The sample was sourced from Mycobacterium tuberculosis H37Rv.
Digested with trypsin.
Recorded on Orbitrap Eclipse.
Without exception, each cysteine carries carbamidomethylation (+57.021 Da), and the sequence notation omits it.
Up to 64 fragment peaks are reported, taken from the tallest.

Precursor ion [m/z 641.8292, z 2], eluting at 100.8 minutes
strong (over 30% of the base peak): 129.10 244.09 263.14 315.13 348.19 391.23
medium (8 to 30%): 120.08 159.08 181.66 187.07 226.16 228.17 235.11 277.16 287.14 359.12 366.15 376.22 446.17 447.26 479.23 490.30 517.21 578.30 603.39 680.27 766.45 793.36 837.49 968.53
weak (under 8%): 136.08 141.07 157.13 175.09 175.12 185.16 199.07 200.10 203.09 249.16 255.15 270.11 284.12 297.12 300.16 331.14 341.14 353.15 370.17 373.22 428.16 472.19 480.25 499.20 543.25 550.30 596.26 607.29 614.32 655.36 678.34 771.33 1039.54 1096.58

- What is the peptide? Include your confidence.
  {"DAGAMAYLVKPF": 0.99}

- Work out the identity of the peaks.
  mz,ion
263.14,y2
244.09,b3
315.13,b4
391.23,y3
348.19,AYL internal
159.08,a2
187.07,b2
837.49,y7
766.45,y6
277.16,YL internal
228.17,VK internal
447.26,AYLV internal
479.23,MAYL internal
366.15,MAY internal
517.21,b6
680.27,b7
376.22,YLV internal
968.53,y8
490.30,y4
446.17,b5
603.39,y5
793.36,b8
120.08,imm F
235.11,AY internal
287.14,a4
226.16,KP internal
136.08,imm Y
428.16,b5-H2O
331.14,AGAM internal
200.10,AGA internal
297.12,b4-H2O
203.09,AM internal
373.22,y3-H2O
249.16,YL-CO internal
175.09,AM-CO internal
499.20,b6-H2O

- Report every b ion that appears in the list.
  b2, b3, b4, b5, b6, b7 and b8.

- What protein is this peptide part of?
  Transcriptional regulatory protein PdtaR (pdtaR, P9WGM3), residues 105 to 116.

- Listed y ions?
  y2, y3, y4, y5, y6, y7 and y8.

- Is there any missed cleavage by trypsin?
  Missed cleavages: none.